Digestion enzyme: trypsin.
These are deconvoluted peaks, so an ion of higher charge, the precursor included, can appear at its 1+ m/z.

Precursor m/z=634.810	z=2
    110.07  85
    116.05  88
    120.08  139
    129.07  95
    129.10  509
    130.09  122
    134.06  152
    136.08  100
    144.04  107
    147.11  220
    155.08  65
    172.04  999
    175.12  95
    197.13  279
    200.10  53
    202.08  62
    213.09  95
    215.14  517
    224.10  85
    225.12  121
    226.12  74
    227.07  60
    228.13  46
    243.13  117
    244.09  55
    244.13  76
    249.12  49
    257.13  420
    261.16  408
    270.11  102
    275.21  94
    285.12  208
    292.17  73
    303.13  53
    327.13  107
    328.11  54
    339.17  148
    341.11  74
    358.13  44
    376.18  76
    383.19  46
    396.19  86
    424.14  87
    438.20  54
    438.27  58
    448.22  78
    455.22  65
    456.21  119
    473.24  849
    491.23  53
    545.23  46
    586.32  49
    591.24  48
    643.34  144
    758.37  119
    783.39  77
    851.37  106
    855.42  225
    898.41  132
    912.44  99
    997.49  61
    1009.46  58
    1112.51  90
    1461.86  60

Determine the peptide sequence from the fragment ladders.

The precursor ion (m/z 634.810, charge 2+) has a neutral mass of 1267.605 Da.

y series, read from the C-terminus, starting from water plus a proton (19.018):
y1 147.11: +128.09 = K
y2 261.16: +114.05 = N
y3 376.18: +115.02 = D
y4 473.24: +97.06 = P
y5 586.32: +113.08 = L/I
y6 643.34: +57.02 = G
y7 758.37: +115.03 = a gap consistent with D
y8 855.42: +97.05 = P
y9 912.44: +57.02 = G
From: last y ion; to: whole peptide (MH+); difference: 356.17 = unidentified residues

From these steps alone: [356.17]GP[115.03]GLPDNK. Read L as L or I.

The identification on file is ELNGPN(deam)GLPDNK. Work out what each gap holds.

Gap 356.17 -> ELN (356.170)
Gap 115.03 -> N(deam) (115.027)
The peptide's calculated mass is 1267.604 Da.

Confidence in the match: firm, 99%
Peak annotations: 129.10 y1-H2O, 130.09 y1-NH3, 147.11 y1, 155.08 int(GP), 213.09 int(PN(deam)), 215.14 a2, 225.12 b2-H2O, 228.13 int(LN), 243.13 b2, 244.13 y2-NH3, 261.16 y2, 270.11 int(GPN(deam)), 327.13 int(PDN), 339.17 b3-H2O, 376.18 y3, 383.19 int(PN(deam)GL), 396.19 b4-H2O, 455.22 y4-H2O, 456.21 y4-NH3, 473.24 y4, 586.32 y5, 643.34 y6, 758.37 y7, 855.42 y8, 912.44 y9, 1009.46 y10-NH3